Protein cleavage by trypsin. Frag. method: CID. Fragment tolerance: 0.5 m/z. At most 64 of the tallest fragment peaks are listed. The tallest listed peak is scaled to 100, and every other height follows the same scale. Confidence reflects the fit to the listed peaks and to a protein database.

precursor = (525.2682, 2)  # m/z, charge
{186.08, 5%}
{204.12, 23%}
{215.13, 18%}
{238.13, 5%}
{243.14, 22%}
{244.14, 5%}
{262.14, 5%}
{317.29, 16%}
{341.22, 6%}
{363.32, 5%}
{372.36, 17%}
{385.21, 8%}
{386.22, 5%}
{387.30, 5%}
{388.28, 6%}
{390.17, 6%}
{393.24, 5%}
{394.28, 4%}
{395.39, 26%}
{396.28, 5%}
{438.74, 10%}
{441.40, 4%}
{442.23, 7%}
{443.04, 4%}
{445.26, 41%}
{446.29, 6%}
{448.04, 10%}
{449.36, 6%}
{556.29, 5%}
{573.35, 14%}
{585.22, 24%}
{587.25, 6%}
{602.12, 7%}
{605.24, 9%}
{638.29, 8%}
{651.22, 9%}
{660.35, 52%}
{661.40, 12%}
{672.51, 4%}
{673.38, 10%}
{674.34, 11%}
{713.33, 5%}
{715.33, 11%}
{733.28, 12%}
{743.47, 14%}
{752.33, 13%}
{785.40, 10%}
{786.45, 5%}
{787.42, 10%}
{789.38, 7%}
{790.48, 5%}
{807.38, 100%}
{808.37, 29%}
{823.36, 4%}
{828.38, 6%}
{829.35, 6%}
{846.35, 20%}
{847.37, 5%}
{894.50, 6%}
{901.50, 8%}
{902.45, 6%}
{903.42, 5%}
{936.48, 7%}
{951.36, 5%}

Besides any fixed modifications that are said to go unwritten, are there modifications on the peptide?
Yes, specifically oxidation on M3.

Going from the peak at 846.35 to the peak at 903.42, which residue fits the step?
They sit 57.07 apart, and that matches glycine (G) (residue mass 57.02).

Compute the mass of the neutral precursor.
Computed: 1048.522 Da. Method: (m/z − 1.00728) × 2.

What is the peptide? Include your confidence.
LEM[+15.9949]SQGAIGK (firm)

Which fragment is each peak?
186.08 = y2-H2O+, 204.12 = y2+, 215.13 = a2+, 243.14 = b2+, 317.29 = y3+, 388.28 = y4+, 390.17 = b3+, 445.26 = y5+, 446.29 = y5+ M+1, 556.29 = y6-NH3+, 573.35 = y6+, 587.25 = b5-H2O+, 605.24 = b5+, 660.35 = y7+, 661.40 = y7+ M+1, 715.33 = b7-H2O+, 733.28 = b7+, 789.38 = y8-H2O+, 807.38 = y8+, 808.37 = y8+ M+1, 828.38 = b8-H2O+, 846.35 = b8+, 847.37 = b8+ M+1, 903.42 = b9+, 936.48 = y9+

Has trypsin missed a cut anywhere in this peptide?
No, none.

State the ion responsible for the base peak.
The signal at m/z 807.38 is annotated y8+: the last 8 residues (MSQGAIGK), charge 1+.

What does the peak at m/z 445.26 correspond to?
It is y5+ at m/z 445.26: the last 5 residues (GAIGK), charge 1+.